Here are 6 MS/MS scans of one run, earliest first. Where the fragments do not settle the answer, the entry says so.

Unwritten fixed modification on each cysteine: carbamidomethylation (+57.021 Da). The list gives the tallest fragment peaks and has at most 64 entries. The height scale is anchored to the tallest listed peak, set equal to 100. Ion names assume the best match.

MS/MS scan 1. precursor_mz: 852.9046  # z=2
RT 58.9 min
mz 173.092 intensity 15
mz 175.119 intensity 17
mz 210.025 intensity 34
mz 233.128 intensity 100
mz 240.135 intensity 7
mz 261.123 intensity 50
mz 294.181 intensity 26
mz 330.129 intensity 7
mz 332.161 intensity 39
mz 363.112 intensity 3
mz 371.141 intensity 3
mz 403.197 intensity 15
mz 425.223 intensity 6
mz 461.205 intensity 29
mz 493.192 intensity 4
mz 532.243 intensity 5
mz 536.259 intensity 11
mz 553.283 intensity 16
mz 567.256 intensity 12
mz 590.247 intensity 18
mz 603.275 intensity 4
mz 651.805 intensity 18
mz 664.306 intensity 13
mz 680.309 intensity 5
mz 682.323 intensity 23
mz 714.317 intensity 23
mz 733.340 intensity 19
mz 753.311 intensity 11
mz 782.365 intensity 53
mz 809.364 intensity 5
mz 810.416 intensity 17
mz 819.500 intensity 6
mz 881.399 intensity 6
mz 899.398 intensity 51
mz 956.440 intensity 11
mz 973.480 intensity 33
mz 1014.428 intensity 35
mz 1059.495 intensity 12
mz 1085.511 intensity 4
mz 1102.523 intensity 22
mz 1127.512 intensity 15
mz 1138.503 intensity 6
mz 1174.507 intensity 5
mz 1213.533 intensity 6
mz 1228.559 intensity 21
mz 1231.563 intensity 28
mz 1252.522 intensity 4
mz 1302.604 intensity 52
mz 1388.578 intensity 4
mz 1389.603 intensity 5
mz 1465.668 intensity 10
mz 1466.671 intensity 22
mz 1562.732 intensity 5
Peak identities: 294.181 = y2, 425.223 = y3, 553.283 = y4, 682.323 = y5, 810.416 = y6, 973.480 = y7, 1102.523 = y8, 1231.563 = y9, 1302.604 = y10, 651.805 = y10^2, 1465.668 = y11, 733.340 = y11^2, 1562.732 = y12, 240.135 = b3, 403.197 = b4, 603.275 = b6, 536.259 = y4-NH3, 664.306 = y5-H2O, 1085.511 = y8-NH3, 714.317 = b7-H2O, 330.129 = AEE internal, 332.161 = APY internal, 461.205 = PYAE internal, 493.192 = YAEE internal, 590.247 = PYAEE internal, 753.311 = PYAEEY internal
Candidate: AAPYAEEYKEQMFK
Assignment confidence: 99%
Elemental formula: C78H113N17O24S; Calculated monoisotopic mass: 1703.7865 Da; Bond coverage: 11 of 13; Observed mass: 1703.795 Da; Specificity: one end was not made by the enzyme; Order taken from the database: F13-K14

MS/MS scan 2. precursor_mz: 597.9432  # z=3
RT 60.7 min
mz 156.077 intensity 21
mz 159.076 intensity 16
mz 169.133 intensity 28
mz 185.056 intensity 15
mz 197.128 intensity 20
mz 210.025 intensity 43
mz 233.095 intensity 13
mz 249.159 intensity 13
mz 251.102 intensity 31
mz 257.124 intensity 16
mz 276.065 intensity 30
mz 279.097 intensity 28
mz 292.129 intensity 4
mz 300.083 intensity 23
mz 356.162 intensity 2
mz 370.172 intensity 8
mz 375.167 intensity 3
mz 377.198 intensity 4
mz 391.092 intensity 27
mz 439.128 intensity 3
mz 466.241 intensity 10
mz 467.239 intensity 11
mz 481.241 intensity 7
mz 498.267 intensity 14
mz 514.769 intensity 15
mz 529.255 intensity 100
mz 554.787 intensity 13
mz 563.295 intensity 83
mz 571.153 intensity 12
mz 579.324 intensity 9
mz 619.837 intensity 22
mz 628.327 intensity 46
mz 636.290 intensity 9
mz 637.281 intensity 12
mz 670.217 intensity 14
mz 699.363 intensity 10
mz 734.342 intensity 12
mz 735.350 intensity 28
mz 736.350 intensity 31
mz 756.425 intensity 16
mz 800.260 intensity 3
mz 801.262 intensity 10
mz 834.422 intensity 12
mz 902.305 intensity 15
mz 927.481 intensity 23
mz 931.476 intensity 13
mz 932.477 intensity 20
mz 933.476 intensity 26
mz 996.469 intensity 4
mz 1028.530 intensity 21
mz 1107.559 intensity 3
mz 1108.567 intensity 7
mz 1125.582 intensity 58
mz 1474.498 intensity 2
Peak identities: 529.255 = y4, 628.327 = y5, 756.425 = y6, 927.481 = y8, 1028.530 = y9, 514.769 = y9^2, 1125.582 = y10, 563.295 = y10^2, 619.837 = y11^2, 276.065 = b2, 391.092 = b3, 554.787 = y10-NH3^2, 159.076 = TG internal, 169.133 = VP-CO internal, 197.128 = VP internal, 251.102 = DY-CO internal, 279.097 = DY internal, 370.172 = PTGN internal, 439.128 = CDY internal, 498.267 = PTGNK internal
Candidate: DCDYLPTGNKVPRPC
Assignment confidence: 99%
Elemental formula: C75H118N22O25S2; Calculated monoisotopic mass: 1790.8080 Da; Bond coverage: 9 of 14; Observed mass: 1790.808 Da; Specificity: one end was not made by the enzyme; Order taken from the database: D1-C2, G8-N9, P12-C15

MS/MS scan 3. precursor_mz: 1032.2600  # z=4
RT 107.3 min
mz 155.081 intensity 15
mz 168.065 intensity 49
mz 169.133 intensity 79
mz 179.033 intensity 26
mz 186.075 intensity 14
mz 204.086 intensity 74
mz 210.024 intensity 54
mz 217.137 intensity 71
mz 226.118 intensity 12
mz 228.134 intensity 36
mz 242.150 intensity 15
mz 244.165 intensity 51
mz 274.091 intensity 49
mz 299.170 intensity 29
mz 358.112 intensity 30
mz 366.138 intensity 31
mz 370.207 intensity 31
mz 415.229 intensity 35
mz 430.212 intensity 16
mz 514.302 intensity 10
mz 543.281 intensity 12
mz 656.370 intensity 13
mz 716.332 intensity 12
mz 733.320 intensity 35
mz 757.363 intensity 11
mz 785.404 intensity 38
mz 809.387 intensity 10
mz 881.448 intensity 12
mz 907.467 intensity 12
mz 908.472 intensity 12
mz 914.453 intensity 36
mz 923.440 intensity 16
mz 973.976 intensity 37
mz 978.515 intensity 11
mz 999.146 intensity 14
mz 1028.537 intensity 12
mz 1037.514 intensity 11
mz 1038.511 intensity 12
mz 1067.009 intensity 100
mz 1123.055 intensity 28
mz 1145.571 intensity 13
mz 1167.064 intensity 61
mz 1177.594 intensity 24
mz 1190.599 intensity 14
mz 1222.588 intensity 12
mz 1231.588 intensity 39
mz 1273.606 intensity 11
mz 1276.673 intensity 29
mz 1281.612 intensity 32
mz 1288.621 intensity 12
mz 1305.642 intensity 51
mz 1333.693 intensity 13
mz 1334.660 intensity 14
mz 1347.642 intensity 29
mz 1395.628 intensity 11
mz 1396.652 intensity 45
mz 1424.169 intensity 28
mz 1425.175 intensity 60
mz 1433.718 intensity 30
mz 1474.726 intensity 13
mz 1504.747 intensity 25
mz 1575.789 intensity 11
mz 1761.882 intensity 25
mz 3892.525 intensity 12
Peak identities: 244.165 = y2, 415.229 = y4, 543.281 = y5, 656.370 = y6, 785.404 = y7, 914.453 = y8, 1190.599 = y10, 1305.642 = y11, 1433.718 = y12, 1504.747 = y13, 1575.789 = y14, 1761.882 = y16, 881.448 = y16^2, 973.976 = y18^2, 1038.511 = y19^2, 1067.009 = y20^2, 1167.064 = y22^2, 1231.588 = y23^2, 1347.642 = y25^2, 430.212 = b4, 907.467 = b8, 1177.594 = b11, 1276.673 = b12, 1333.693 = b13, 1288.621 = y11-NH3, 1222.588 = y23-H2O^2, 1273.606 = y24-NH3^2, 217.137 = a2, 155.081 = GP internal, 228.134 = VQ internal, 242.150 = LQ internal, 299.170 = VQA internal, 370.207 = VQAA internal, 908.472 = b8 13C
Candidate: LMNAYSKVQAAVGPMTESLGEGQGQ(+0.98)AAKDYIEELQGNPK with an M+2 precursor
Assignment confidence: 50%
Alternatives: LMNAYSKVQAAVGPMTESLGEGQGQAAKDYIEELQGNPK with an M+3 precursor (prob. 20%); LMNAYSKVQAAVGPMTESLGEGQ(+0.98)GQAAKDYIEELQGNPK with an M+2 precursor (prob. 20%)
Deamidation and a 13C precursor both add about 1 Da.
Observed mass: 4125.011 Da (M+2 peak)

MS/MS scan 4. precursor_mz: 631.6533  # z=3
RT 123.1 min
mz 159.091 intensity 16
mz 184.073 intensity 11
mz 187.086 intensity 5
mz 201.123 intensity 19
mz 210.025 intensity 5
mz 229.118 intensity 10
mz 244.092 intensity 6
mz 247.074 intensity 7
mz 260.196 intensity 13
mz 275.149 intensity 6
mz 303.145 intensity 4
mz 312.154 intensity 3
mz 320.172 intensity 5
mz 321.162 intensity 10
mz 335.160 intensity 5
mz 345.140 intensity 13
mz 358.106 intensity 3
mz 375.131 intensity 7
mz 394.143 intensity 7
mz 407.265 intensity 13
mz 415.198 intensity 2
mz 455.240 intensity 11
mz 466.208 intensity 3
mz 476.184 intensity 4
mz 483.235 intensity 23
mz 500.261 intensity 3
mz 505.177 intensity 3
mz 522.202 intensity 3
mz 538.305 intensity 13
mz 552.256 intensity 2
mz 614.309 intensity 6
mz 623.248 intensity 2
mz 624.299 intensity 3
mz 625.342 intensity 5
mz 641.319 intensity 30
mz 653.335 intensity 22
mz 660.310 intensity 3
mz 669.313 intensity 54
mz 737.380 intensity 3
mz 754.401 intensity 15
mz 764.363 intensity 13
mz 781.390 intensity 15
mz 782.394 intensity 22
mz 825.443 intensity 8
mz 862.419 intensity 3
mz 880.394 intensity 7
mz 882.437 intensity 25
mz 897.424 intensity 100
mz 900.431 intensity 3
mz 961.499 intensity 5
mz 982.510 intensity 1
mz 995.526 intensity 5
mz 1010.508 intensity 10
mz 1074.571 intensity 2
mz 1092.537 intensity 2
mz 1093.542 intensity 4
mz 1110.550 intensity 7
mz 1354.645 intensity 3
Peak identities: 653.335 = y5, 781.390 = y6, 882.437 = y7, 995.526 = y8, 897.424 = b9, 1010.508 = b10, 764.363 = y6-NH3, 244.092 = b3-H2O, 880.394 = b9-NH3, 1093.542 = b11-H2O, 782.394 = y6 13C
Candidate: SSSSFVKSSITQIYDSR with an M+1 precursor
Assignment confidence: 70%
Observed mass: 1891.938 Da (M+1 peak)

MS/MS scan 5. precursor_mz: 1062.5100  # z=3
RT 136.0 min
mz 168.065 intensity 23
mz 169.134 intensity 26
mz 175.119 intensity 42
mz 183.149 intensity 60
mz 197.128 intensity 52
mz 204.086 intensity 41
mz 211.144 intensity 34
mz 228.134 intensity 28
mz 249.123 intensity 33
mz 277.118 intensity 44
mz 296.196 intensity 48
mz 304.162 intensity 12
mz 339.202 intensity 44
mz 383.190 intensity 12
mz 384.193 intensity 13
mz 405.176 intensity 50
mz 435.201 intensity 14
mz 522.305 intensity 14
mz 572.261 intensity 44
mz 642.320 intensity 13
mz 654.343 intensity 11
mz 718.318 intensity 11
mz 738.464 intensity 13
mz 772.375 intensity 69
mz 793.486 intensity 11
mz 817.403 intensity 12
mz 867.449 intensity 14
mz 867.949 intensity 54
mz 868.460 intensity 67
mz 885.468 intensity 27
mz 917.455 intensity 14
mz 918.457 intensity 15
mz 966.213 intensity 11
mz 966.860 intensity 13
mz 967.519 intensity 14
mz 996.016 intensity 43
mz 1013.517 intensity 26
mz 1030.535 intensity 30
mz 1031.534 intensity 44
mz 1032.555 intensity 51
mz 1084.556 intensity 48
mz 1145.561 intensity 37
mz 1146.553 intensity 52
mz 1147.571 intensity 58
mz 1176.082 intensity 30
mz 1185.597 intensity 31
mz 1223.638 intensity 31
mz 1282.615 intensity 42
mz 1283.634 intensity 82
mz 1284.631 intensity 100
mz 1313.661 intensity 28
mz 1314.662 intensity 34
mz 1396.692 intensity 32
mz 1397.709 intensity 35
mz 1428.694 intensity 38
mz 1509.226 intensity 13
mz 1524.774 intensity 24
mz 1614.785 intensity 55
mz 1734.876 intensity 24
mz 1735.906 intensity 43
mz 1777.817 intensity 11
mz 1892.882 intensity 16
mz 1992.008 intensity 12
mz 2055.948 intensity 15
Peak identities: 175.119 = y1, 304.162 = y2, 435.201 = y3, 772.375 = y6, 885.468 = y7, 1013.517 = y8, 1084.556 = y9, 1185.597 = y10, 1313.661 = y11, 1428.694 = y12, 1614.785 = y13, 1777.817 = y14, 277.118 = b2, 867.449 = y7-H2O, 249.123 = a2, 296.196 = VPV internal, 1314.662 = y11 13C
Candidate: FEEMSIVPVVYNYWDQTAQIALH(+15.99)MER
Assignment confidence: 25%
Alternatives: FEEMSIVPVVYNYWDQTAQIALHM(+15.99)ER (prob. 15%)
Localization is not certain.
Observed mass: 3184.508 Da

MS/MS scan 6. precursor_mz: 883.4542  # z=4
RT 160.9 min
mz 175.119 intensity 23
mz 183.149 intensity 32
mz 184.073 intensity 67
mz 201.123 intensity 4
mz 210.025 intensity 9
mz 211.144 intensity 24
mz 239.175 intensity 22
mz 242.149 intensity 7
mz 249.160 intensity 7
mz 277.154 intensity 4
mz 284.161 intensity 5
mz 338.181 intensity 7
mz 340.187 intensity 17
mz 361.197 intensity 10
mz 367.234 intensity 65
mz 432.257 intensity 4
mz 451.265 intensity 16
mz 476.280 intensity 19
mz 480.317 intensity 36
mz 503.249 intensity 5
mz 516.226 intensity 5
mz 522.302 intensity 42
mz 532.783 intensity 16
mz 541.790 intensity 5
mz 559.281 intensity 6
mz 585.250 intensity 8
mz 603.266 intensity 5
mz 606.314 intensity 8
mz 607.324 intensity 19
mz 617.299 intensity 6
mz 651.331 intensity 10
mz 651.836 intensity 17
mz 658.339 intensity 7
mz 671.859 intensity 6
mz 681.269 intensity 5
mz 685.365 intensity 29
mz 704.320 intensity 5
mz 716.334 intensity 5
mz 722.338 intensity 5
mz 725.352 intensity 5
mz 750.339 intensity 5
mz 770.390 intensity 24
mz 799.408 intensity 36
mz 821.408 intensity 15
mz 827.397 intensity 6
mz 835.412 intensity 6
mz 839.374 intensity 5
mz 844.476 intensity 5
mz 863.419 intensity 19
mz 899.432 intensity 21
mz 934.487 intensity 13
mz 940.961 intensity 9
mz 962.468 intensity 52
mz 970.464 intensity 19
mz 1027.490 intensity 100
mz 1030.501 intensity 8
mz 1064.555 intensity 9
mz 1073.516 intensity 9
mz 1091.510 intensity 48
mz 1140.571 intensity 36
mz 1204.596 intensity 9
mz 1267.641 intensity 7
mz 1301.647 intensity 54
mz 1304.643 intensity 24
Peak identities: 175.119 = y1, 338.181 = y2, 451.265 = y3, 522.302 = y4, 685.365 = y5, 799.408 = y6, 962.468 = y7, 1091.510 = y8, 1204.596 = y9, 1301.647 = y10, 651.331 = y10^2, 658.339 = b6, 821.408 = b7, 934.487 = b8, 211.144 = b2-NH3, 340.187 = PLE internal, 503.249 = PLEY internal, 651.836 = y10^2 13C
Candidate: VKDSDLYLTENFLQFLTSLPLEYNYALYR with an M+2 precursor
Assignment confidence: 65%
Alternatives: VKDSDLYLTEN(+0.98)FLQFLTSLPLEYNYALYR with an M+1 precursor (prob. 20%)
Deamidation and a 13C precursor both add about 1 Da.
Observed mass: 3529.788 Da (M+2 peak)

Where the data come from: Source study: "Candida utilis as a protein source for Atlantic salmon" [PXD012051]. Sample source (organism): Salmo salar. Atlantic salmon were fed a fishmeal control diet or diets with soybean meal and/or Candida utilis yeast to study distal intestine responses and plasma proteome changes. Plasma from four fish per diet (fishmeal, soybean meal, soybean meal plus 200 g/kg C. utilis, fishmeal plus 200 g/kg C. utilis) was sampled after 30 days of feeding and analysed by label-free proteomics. Proteins were subjected to digestion with trypsin. Data were collected on Q Exactive.